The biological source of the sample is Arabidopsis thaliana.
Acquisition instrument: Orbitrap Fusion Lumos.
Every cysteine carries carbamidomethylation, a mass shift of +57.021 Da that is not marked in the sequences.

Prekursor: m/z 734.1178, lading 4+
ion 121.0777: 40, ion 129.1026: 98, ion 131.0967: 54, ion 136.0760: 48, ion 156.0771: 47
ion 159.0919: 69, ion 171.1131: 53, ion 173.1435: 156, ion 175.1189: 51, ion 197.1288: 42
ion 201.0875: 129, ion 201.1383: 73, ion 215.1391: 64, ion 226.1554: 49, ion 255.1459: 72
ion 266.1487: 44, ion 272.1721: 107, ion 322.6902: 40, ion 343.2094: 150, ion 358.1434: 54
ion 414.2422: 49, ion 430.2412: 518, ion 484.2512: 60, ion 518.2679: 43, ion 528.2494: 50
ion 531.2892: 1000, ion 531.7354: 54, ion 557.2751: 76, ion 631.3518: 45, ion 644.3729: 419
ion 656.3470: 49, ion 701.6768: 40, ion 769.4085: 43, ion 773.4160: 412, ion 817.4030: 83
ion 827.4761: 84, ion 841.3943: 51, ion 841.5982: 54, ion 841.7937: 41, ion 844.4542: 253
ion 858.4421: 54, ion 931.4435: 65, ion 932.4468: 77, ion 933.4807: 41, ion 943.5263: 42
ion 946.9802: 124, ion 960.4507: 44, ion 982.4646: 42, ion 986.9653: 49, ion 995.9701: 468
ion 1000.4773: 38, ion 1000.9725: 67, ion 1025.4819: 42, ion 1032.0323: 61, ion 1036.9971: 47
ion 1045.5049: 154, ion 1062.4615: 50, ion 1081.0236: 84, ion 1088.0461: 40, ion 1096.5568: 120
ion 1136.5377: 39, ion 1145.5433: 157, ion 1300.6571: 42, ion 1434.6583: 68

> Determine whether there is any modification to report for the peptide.
Yes, it has phosphorylation on S5.

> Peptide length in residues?
It has 27 residues.

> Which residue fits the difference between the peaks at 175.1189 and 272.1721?
It works out to 97.0532, which fits proline (P) (residue mass 97.0528).

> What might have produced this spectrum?
  KPVLS(ph)NNNDASTLKAPMEVAEITSAPR, 0.90

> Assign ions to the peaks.
* 175.1189 = y(1)
* 272.1721 = y(2)
* 343.2094 = y(3)
* 430.2412 = y(4)
* 531.2892 = y(5)
* 266.1487 = y(5)++
* 644.3729 = y(6)
* 322.6902 = y(6)++
* 773.4160 = y(7)
* 844.4542 = y(8)
* 943.5263 = y(9)
* 1300.6571 = y(12)
* 226.1554 = b(2)
* 1062.4615 = b(9)
* 531.7354 = b(9)++
* 1434.6583 = b(13)
* 817.4030 = b(15)++
* 931.4435 = b(17)++
* 995.9701 = b(18)++
* 1045.5049 = b(19)++
* 1081.0236 = b(20)++
* 1145.5433 = b(21)++
* 255.1459 = y(2)-NH3
* 518.2679 = b(10)-H3PO4++
* 946.9802 = b(18)-H3PO4++
* 986.9653 = b(18)-H2O++
* 1036.9971 = b(19)-NH3++
* 1032.0323 = b(20)-H3PO4++
* 1096.5568 = b(21)-H3PO4++
* 1136.5377 = b(21)-H2O++
* 171.1131 = VA internal
* 197.1288 = PV internal
* 201.0875 = AE internal
* 215.1391 = TL internal
* 358.1434 = PME internal
* 528.2494 = PMEVA internal

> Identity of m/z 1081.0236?
m/z 1081.0236 is b(20)++: the first 20 residues (KPVLSNNNDASTLKAPMEVA), charge 2+.

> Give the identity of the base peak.
The ion at m/z 531.2892 is y(5), corresponding to the last 5 residues (TSAPR), charge 1+.